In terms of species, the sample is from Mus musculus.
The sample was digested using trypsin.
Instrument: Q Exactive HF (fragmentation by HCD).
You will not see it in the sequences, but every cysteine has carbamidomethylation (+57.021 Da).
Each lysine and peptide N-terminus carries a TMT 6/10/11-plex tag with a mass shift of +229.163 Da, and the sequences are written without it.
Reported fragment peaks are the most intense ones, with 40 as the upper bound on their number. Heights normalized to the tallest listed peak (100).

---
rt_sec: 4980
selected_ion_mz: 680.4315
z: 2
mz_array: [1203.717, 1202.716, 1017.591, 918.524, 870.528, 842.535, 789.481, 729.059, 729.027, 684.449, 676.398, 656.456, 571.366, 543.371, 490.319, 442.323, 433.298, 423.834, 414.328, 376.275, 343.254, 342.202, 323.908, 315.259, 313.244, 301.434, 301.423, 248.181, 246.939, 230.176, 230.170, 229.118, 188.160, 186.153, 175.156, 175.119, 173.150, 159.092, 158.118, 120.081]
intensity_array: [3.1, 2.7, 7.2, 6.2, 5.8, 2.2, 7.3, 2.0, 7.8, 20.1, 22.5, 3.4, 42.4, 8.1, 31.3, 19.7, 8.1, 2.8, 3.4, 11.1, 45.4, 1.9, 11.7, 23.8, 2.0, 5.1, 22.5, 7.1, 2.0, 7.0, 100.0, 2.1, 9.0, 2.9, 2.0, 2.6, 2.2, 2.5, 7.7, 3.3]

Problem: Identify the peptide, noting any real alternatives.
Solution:
1. LVELWGGK, probable, 90%

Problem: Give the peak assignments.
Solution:
159.09 → immonium W
229.12 → internal VE
230.17 → intact tag
315.26 → a1
342.20 → internal VEL
343.25 → b1
376.28 → y1
414.33 → a2
433.30 → y2
442.32 → b2
490.32 → y3
543.37 → a3
571.37 → b3
656.46 → a4
676.40 → y4
684.45 → b4
789.48 → y5
842.54 → a5
870.53 → b5
918.52 → y6
1017.59 → y7